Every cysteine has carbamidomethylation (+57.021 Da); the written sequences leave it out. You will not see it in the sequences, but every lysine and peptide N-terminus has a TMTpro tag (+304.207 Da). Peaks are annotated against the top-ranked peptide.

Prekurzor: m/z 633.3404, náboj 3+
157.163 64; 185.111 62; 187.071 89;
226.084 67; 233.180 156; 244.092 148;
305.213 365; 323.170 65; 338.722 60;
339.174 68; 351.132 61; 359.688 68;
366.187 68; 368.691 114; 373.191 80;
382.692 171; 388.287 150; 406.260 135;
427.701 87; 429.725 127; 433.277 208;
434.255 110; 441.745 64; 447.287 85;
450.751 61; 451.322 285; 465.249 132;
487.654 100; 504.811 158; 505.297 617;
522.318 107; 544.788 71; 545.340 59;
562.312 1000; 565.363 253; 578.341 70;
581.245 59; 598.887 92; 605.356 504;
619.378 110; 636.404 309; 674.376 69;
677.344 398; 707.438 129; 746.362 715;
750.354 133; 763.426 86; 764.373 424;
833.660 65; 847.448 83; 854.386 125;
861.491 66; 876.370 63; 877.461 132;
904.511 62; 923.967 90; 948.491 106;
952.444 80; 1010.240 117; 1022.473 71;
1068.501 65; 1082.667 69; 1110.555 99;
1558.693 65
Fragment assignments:
m/z 187.071: AD internal
m/z 244.092: DQ internal
m/z 305.213: intact tag
m/z 433.277: b2
m/z 451.322: y1
m/z 562.312: b3
m/z 565.363: y2
m/z 619.378: y3-17
m/z 636.404: y3
m/z 677.344: b4
m/z 707.438: y4
m/z 746.362: b5-18
m/z 764.373: b5
m/z 877.461: b6
m/z 948.491: b7
Best match: GAEDSLADQAANK
Assignment confidence: secure, 99%
Share of listed intensity explained: 47% | Backbone bonds with an ion: 10 of 12 | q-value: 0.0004 | Protein: Serum amyloid A-2 protein (SAA2, P0DJI9) | Position in protein: 90-102 | Observed mass: 1896.999 Da | Order taken from the database: G1-A2, D8-Q9

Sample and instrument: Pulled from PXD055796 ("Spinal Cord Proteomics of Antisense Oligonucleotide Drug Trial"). Organism: Homo sapiens. Sample details: run type: fraction series; material: spinal cord tissue; extract: high-pH reversed-phase peptide fraction; fraction: 49. Digest: trypsin. Data were collected with HCD fragmentation on Orbitrap Astral.